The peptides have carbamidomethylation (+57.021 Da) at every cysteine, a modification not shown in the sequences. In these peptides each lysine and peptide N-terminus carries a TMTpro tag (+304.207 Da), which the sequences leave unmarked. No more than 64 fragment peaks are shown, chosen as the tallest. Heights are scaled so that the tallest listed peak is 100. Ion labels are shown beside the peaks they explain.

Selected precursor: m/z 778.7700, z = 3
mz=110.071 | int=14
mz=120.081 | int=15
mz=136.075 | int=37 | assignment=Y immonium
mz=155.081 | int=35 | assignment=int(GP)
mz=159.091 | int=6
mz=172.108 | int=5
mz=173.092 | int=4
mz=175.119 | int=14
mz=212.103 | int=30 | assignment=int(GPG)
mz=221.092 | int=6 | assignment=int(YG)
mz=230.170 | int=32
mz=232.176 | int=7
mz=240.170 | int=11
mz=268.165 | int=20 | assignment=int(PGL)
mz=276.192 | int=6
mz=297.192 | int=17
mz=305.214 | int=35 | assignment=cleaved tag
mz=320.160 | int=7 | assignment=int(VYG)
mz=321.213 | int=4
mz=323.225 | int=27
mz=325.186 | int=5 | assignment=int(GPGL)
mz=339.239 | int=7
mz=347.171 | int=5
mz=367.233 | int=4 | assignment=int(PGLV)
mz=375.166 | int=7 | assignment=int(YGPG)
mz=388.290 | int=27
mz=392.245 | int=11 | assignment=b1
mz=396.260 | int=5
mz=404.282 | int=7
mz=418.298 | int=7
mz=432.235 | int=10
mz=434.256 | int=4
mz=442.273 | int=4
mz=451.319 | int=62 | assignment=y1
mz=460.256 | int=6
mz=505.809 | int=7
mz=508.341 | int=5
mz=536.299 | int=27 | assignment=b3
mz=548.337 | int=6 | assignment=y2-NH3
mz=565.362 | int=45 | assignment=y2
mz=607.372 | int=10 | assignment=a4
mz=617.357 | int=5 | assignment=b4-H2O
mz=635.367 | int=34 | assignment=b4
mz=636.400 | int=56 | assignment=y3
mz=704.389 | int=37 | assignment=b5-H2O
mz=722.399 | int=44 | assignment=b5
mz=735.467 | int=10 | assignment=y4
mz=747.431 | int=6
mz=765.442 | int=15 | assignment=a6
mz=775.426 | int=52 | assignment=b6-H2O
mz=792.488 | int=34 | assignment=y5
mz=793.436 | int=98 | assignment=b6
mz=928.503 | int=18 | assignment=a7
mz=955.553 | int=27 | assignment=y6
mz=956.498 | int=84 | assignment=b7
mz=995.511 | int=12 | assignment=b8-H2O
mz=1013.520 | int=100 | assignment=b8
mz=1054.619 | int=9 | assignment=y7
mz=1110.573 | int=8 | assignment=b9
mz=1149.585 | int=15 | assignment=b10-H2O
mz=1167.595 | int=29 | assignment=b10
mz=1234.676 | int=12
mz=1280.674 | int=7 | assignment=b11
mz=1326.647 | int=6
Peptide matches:
  SGSVSAYGPGLVYGVANK: confident
Molecular formula: C93[13C]14H170N22[15N]4O31 | Monoisotopic mass: 2333.2876 Da | Precursor mass error: +0.2 ppm | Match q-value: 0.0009 | From protein: Filamin-B (Flnb, Q80X90) | Protein's organism: Mus musculus | Precursor neutral mass: 2333.288 Da | Termini: one end was not made by the enzyme | Stretches of unproven order: G2-S3

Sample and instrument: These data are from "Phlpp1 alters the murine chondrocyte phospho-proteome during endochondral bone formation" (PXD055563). Sample species: Mus musculus. Conditions of this sample: material: chondrocytes; extract: total protein (unenriched); fraction: 01. Protease: trypsin. Tandem mass spectra were obtained on Orbitrap Fusion Lumos.